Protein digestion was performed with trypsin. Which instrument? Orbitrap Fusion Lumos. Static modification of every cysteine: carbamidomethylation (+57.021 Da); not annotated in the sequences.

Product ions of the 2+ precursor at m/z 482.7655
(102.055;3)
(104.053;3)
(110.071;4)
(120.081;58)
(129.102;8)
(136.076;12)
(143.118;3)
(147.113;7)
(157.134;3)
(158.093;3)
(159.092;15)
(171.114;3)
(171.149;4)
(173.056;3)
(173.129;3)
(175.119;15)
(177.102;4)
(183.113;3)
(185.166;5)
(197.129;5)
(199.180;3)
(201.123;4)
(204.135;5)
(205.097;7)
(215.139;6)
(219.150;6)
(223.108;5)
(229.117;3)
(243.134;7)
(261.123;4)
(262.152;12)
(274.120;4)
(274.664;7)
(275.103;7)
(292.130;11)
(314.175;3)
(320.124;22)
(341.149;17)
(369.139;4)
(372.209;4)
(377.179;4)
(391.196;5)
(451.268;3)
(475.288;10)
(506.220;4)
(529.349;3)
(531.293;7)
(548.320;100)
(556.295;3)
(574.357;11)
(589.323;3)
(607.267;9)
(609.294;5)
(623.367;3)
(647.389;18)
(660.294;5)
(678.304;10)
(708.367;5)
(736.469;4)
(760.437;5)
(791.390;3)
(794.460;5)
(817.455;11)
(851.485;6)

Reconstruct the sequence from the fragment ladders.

The uncharged mass of the precursor at m/z 482.7655 (2+) is 963.516 Da.

y-ion series, C-terminus onward, starting at 19.018 (water plus a proton):
y1 147.113: +128.095 = K
y2 204.135: +57.022 = G
y ion 475.288: +271.153 = an unassigned stretch
y ion 574.357: +99.069 = V
y ion 760.437: +186.080 = W
y ion 817.455: +57.018 = G
Subtracting the last y ion from MH+: 147.07 = F

Partial sequence: FGWV<271.153>GK.

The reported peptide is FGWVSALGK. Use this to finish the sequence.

Gap 271.153 -> SAL (271.153)
Total: 963.518 Da calculated, 963.516 Da from the precursor.

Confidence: 99%
Fragment ions: 120.08 Imm-F; 159.09 Imm-W; 574.36 y6; 817.46 y8; 475.29 y5; 129.10 y1-H2O; 205.10 b2; 147.11 y1; 760.44 y7; 204.14 y2; 177.10 a2; 372.21 y7-NH3²⁺